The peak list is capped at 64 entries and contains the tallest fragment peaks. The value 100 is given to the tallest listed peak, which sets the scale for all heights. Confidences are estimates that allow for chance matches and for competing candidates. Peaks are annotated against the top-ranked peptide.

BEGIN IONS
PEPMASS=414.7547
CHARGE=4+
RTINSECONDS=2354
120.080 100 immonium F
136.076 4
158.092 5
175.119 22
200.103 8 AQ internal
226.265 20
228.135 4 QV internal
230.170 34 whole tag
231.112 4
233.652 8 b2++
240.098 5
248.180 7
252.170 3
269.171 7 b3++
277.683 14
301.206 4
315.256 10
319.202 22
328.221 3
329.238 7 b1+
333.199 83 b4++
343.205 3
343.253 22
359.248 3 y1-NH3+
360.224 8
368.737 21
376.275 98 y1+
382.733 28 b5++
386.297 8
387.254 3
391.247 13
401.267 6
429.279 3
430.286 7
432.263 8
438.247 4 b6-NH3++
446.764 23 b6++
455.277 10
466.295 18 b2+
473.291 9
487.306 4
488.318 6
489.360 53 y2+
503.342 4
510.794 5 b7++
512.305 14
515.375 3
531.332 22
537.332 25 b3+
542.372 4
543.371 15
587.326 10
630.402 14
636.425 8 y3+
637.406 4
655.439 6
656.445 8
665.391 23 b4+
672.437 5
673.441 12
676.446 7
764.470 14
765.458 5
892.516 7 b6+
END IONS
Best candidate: (tmt)-VHAQVQQFLK(tmt)
Match probability: 0.99
Intensity explained: 58%
Bonds covered: 9 of 9
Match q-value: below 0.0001
Source protein: WASH complex subunit 5 (WASHC5, Q12768)
Position in protein: 337-346
Order taken from the database: none

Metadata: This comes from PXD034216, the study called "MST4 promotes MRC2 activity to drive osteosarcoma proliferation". The analysed material came from Homo sapiens. Experimental condition: strain: SaOS-2; material: osteosarcoma cells; tmt mix: MST4 overexpression and empty vector control, three replicates each. Digested with trypsin. Fragmentation: HCD; instrument: Orbitrap Fusion.